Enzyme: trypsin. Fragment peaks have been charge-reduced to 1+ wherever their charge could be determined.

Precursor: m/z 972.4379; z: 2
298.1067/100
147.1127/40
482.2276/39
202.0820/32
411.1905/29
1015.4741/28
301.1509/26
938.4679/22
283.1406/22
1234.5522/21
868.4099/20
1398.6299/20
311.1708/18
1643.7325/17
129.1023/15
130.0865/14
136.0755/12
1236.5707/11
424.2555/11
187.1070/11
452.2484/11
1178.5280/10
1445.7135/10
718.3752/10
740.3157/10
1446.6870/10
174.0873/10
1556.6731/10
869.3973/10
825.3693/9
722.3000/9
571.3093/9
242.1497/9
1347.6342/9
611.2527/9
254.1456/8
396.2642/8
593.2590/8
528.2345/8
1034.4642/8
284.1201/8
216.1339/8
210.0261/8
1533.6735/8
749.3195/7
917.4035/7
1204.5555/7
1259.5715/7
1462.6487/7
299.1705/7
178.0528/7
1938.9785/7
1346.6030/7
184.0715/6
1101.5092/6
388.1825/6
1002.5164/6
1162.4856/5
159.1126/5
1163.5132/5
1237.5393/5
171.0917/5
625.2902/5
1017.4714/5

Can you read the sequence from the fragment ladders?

Since the precursor at m/z 972.4379 has charge 2+, its neutral mass is 1942.861 Da.

Starting from water plus a proton (19.018), the y series reads from the C-terminus:
y1 147.1127: +128.0949 = K
y2 298.1067: +150.9940 = C(+47.98)
y3 411.1905: +113.0838 = L/I
y4 482.2276: +71.0371 = A
y6 740.3157: +258.0881 = perhaps E + E
y7 868.4099: +128.0942 = K
y8 1015.4741: +147.0642 = F
y9 1178.5280: +163.0539 = Y
y11 1398.6299: +220.1019 = a gap that fits G + Y (order open)
y? 1643.7325: +245.1026 = a gap that fits M + N (order open)
Subtract the last y ion from the whole peptide (MH+): 300.14 = a gap that fits H + Y, or N + W (order open)

The b series is read from the N-terminus and starts from a proton (1.007):
b2 202.0820: +201.0747 = a gap that fits N + S (order open)
b3 301.1509: +99.0689 = V
b4 388.1825: +87.0316 = S
b? 1204.5555: +816.3730 = residues left unassigned
b? 1462.6487: +258.0932 = perhaps E + E
b? 1533.6735: +71.0248 = A
Taking water and the last b ion from MH+ leaves 392.18 = residues left unassigned

Between the cleavages of b 388.1825 and y 1398.6299, by the precursor mass: 158.06 = a gap that fits A + S, or G + T (order open)

That gives [gap 201.0747]VS[gap 158.06][gap 220.1019]YFK[gap 258.0932]ALC(+47.98)K; these steps do not settle the rest. L is written for L/I.

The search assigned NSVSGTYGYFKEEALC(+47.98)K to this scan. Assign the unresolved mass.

201.0747 Da is NS, whose residues add up to 201.075.
158.06 Da is GT, whose residues add up to 158.069.
220.1019 Da is YG, whose residues add up to 220.085.
258.0932 Da is EE, whose residues add up to 258.085.
Total: 1942.862 Da calculated, 1942.861 Da from the precursor.

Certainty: very likely
Fragment ions: {"147.1127": "y1", "298.1067": "y2", "411.1905": "y3", "482.2276": "y4", "740.3157": "y6", "868.4099": "y7", "1015.4741": "y8", "1178.5280": "y9", "1398.6299": "y11", "1643.7325": "y14", "202.0820": "b2", "301.1509": "b3", "388.1825": "b4", "1204.5555": "b11", "1462.6487": "b13", "1533.6735": "b14", "129.1023": "y1-H2O", "130.0865": "y1-NH3", "593.2590": "y5-H2O", "722.3000": "y6-H2O", "184.0715": "b2-H2O", "283.1406": "b3-H2O", "284.1201": "b3-NH3", "528.2345": "b6-H2O", "174.0873": "a2", "159.1126": "int(SV-CO)", "187.1070": "int(SV)", "136.0755": "Y immonium"}